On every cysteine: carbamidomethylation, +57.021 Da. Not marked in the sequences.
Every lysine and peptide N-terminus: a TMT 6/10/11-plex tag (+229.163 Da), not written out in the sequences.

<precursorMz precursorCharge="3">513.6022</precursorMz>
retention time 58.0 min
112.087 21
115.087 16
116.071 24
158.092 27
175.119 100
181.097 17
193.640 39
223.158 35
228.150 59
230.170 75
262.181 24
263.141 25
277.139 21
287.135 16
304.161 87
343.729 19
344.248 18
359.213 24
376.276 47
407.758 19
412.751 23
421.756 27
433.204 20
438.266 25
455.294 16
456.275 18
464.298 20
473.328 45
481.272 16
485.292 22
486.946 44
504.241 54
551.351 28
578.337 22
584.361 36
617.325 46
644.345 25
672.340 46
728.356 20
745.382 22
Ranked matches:
- RS(ph)LQQLAEER - 99%
PTMs: phosphorylation on S2
Molecular formula: C58[13C]4H109N19[15N]O23P
Bond coverage: 8 of 9
Peptide ends: one end was not made by the enzyme
Order taken from the database: L3-Q4
Labelled peaks: Imm-R-NH3 112.087; y1-NH3 158.092; y1 175.119; b1^2 193.640; b2-H3PO4^2 228.150; intact tag 230.170; b2^2 277.139; y2-NH3 287.135; y2 304.161; b5-H3PO4^2 412.751; y3 433.204; b2-H3PO4 455.294; y4 504.241; y5 617.325; y6-NH3 728.356; y6 745.382

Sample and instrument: The sample under study is from Homo sapiens. Recorded for this sample: strain: HuCCT1; material: biliary tract cancer cells; extract: IMAC phosphopeptide enrichment. Proteins were digested with trypsin. Instrument | Q Exactive.